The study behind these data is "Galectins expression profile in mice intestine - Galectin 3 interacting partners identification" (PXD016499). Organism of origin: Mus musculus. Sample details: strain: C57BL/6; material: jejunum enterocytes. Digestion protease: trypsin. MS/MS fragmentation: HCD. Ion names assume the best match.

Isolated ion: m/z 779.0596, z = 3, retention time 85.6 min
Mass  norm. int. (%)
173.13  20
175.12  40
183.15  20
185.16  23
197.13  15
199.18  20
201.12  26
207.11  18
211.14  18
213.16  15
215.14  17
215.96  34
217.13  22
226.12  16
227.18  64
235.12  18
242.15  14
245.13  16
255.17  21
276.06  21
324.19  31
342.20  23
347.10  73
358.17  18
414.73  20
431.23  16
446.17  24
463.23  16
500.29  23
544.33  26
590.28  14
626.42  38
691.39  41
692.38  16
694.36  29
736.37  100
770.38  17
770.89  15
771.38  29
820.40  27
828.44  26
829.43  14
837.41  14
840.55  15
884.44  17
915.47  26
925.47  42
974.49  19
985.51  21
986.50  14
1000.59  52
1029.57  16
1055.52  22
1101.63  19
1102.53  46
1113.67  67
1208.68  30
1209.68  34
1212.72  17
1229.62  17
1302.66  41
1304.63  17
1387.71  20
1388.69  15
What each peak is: 175.12 y1 +R, 431.23 y4 +AQG, 544.33 y5 +L, 691.39 y6 +F, 828.44 y7 +H, 414.73 y7 2+, 915.47 y8 +S, 1387.71 y12, 694.36 y12 2+, 925.47 y16 2+, 1055.52 y18 2+ +PY, 736.37 y19 3+ +P, 226.12 b3 +GAP
First choice: GAPPYPHIDPFDLSHFLAQGR [probable, 90%]
Modified residues: none; Formula: C109H155N29O29; Calculated mass: 2334.1546 Da; Bond coverage: 10 of 20; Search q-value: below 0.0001; Organism: Mus musculus; Neutral mass: 2334.157 Da